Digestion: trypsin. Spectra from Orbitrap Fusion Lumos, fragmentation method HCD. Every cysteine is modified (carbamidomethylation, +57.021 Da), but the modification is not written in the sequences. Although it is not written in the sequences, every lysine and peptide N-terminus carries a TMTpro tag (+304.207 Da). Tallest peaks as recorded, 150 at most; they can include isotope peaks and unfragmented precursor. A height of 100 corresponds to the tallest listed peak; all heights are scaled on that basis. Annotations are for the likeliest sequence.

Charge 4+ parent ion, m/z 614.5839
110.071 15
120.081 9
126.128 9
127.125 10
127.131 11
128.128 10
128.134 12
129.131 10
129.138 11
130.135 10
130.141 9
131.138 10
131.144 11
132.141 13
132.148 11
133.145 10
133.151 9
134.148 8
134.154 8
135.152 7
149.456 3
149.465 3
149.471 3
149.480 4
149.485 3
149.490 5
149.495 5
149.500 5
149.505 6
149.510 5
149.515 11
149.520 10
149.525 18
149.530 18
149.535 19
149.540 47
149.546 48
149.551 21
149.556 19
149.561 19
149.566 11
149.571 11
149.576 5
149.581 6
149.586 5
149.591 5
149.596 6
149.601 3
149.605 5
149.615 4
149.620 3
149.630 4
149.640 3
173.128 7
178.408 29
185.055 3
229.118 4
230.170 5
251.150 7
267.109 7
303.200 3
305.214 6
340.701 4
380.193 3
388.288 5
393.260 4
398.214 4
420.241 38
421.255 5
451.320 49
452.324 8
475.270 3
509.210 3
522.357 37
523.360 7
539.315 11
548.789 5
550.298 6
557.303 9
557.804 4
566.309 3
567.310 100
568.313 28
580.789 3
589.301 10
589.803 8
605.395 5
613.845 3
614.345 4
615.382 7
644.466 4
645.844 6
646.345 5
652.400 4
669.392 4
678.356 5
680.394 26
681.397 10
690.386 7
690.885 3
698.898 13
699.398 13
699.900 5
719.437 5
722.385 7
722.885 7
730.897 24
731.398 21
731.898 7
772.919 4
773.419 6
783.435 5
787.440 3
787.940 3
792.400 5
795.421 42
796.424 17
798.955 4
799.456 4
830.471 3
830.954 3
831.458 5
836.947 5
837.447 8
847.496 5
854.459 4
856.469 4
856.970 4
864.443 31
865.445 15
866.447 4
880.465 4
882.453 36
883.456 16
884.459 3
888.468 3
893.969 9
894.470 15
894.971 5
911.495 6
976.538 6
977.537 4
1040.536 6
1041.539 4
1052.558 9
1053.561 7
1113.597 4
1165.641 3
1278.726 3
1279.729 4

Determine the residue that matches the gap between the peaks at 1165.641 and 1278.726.
That is a gap of 113.085, so it matches leucine or isoleucine (L/I) (residue mass 113.084).

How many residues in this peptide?
A total of 16 residues.

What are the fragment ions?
[(451.32, "y1 +K"), (522.36, "y2 +A"), (669.39, "y3 +M(ox)"), (783.44, "y4 +N"), (911.50, "y5 +Q"), (1040.54, "y6 +E"), (589.30, "y7++ +H"), (645.84, "y8++ +L"), (730.90, "y10++ +GL"), (787.44, "y11++ +L"), (830.95, "y12++ +S"), (888.47, "y13++ +D"), (420.24, "b1 +D"), (567.31, "b2 +F"), (680.39, "b3 +I"), (795.42, "b4 +D"), (882.45, "b5 +S"), (1052.56, "b7 +LG"), (1165.64, "b8 +L"), (1278.73, "b9 +L"), (772.92, "b11++ +HE"), (836.95, "b12++ +Q"), (893.97, "b13++ +N"), (605.40, "y3-CH4SO"), (719.44, "y4-CH4SO"), (847.50, "y5-CH4SO"), (894.47, "y5-NH3"), (976.54, "y6-CH4SO"), (1113.60, "y7-CH4SO"), (557.30, "y7-CH4SO++"), (580.79, "y7-NH3++"), (613.85, "y8-CH4SO++"), (698.90, "y10-CH4SO++"), (722.39, "y10-NH3++"), (798.96, "y12-CH4SO++"), (856.47, "y13-CH4SO++"), (864.44, "b5-H2O"), (539.32, "a2"), (652.40, "a3"), (854.46, "a5"), (229.12, "int(ID)"), (251.15, "int(LH)"), (267.11, "int(HE)"), (380.19, "int(LHE)"), (421.26, "int(GLLH)"), (509.21, "int(HEQN)"), (110.07, "Imm-H"), (120.08, "Imm-F"), (305.21, "intact tag"), (126.13, "tag reporter"), (127.13, "tag reporter"), (127.13, "tag reporter"), (128.13, "tag reporter"), (128.13, "tag reporter"), (129.13, "tag reporter"), (129.14, "tag reporter"), (130.14, "tag reporter"), (130.14, "tag reporter"), (131.14, "tag reporter"), (131.14, "tag reporter"), (132.14, "tag reporter"), (132.15, "tag reporter"), (133.15, "tag reporter"), (133.15, "tag reporter"), (134.15, "tag reporter"), (134.15, "tag reporter"), (135.15, "tag reporter"), (452.32, "y1 13C"), (523.36, "y2 13C"), (557.80, "y7-CH4SO++ 13C"), (568.31, "b2 13C"), (589.80, "y7++ 13C"), (614.35, "y8-CH4SO++ 13C"), (646.35, "y8++ 13C"), (681.40, "b3 13C"), (699.40, "y10-CH4SO++ 13C"), (699.90, "y10-CH4SO++ 13C2"), (722.89, "y10-NH3++ 13C"), (731.40, "y10++ 13C"), (731.90, "y10++ 13C2"), (773.42, "b11++ 13C"), (787.94, "y11++ 13C"), (796.42, "b4 13C"), (799.46, "y12-CH4SO++ 13C"), (831.46, "y12++ 13C"), (837.45, "b12++ 13C"), (856.97, "y13-CH4SO++ 13C"), (865.45, "b5-H2O 13C"), (866.45, "b5-H2O 13C2"), (883.46, "b5 13C"), (884.46, "b5 13C2"), (977.54, "y6-CH4SO 13C"), (1041.54, "y6 13C"), (1053.56, "b7 13C"), (1279.73, "b9 13C")]

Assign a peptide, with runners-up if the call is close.
1. DFIDSLGLLHEQNM(ox)AK - very high